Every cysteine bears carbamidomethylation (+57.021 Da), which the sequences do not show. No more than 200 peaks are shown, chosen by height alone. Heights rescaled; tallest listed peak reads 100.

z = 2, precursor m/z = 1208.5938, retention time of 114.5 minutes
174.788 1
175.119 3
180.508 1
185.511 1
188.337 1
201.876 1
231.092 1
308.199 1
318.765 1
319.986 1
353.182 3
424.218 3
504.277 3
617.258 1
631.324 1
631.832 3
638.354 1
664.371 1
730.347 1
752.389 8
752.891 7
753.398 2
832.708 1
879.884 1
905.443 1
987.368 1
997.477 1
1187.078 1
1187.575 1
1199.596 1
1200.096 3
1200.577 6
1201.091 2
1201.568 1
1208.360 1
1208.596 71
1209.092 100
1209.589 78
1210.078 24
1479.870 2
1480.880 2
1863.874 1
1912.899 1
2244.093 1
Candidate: (-17.03)-QLQALTCDLESLRGTNESLER (90%)
PTMs: cyclisation to pyroglutamate on the N-terminus | Chemical formula: C99H166N30O38S | Calculated mass: 2415.1700 Da | Precursor mass error: +1.3 ppm | Intensity explained: 84% | Cleavages seen: 8 of 20 | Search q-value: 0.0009 | Protein: Glial fibrillary acidic protein (Gfap, P03995) | Taxon: Mus musculus | Order not fixed by the main ion series: Q1-Q3, L5-T6, C7-D8, L9-E10, S11-R13, G14-E17, S18-E20
Assignments:
| m/z | ion |
|---|---|
| 175.119 | y1 |
| 504.277 | y4 |
| 905.443 | y8 |
| 631.324 | y11++ |
| 752.389 | y13++ |
| 353.182 | b3 |
| 424.218 | b4 |
| 638.354 | b6 |
| 1912.899 | b17 |
| 1199.596 | precursor-H2O++ |
| 1208.596 | precursor++ |
| 752.891 | y13++ isotope |
| 753.398 | y13++ 2nd isotope |
| 1200.096 | precursor-H2O++ isotope |
| 1209.092 | precursor++ isotope |
| 1209.589 | precursor++ 2nd isotope |

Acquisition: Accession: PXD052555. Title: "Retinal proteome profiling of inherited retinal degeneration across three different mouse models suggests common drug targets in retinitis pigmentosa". This sample is of Mus musculus origin. The sample: material: retina; genotype: Pde6b rd10 homozygous; health: retinitis pigmentosa model; time: postnatal day 38; setting: dark rearing to postnatal day 28, then cyclic light rearing for 9 days; sex: female. Proteolysis: trypsin. Precursors were fragmented using HCD; instrument: Q Exactive.